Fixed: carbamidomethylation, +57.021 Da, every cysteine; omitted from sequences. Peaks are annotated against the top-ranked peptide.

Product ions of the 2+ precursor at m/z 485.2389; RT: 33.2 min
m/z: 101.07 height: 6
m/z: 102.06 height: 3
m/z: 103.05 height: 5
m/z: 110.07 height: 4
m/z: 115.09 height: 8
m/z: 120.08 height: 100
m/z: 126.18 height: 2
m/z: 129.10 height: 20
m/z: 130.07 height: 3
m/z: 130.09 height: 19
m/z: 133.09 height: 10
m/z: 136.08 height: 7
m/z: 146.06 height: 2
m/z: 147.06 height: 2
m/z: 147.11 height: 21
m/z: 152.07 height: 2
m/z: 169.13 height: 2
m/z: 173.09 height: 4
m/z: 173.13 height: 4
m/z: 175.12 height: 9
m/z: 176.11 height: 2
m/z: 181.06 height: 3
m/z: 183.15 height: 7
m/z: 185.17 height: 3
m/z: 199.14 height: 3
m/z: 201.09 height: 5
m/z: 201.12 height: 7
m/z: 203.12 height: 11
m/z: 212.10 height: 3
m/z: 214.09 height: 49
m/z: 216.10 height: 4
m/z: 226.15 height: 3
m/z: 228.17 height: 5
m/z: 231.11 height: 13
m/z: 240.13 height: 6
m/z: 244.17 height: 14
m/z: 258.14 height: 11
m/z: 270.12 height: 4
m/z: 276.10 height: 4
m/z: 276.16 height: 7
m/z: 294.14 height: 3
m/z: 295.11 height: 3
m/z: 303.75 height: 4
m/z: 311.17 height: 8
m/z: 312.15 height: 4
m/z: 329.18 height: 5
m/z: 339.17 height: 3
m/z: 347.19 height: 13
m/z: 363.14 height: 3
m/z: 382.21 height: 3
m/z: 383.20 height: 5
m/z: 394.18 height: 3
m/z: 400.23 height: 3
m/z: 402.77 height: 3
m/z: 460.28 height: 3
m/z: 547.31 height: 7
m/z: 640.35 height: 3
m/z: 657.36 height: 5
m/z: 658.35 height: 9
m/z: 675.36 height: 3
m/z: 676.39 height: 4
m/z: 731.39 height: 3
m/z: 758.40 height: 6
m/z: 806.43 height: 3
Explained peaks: [(147.11, "y1"), (276.16, "y2"), (347.19, "y3"), (460.28, "y4"), (547.31, "y5"), (675.36, "y6"), (295.11, "b2"), (129.10, "y1-H2O"), (130.09, "y1-NH3"), (258.14, "y2-H2O"), (329.18, "y3-H2O"), (657.36, "y6-H2O"), (658.35, "y6-NH3"), (758.40, "y7-CH4SO"), (231.11, "b2-CH4SO"), (173.09, "internal AE-CO"), (173.13, "internal SL-CO"), (201.09, "internal AE"), (201.12, "internal SL"), (216.10, "internal QS"), (276.10, "internal M[Oxidation]Q"), (101.07, "immonium Q"), (102.06, "immonium E"), (120.08, "immonium F")]
Ranked matches:
1. FM[Oxidation]QSLAEK 99%
Modifications: oxidation on M2; Elemental formula: C42H68N10O14S; Bonds covered: 6 of 7; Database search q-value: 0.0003; Precursor neutral mass: 968.463 Da

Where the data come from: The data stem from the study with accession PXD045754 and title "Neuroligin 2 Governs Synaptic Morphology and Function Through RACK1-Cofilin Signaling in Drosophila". Sample organism: Drosophila melanogaster. Conditions of this sample: extract: affinity pull-down. Enzyme: trypsin. Tandem mass spectra were obtained on Q Exactive by means of HCD fragmentation.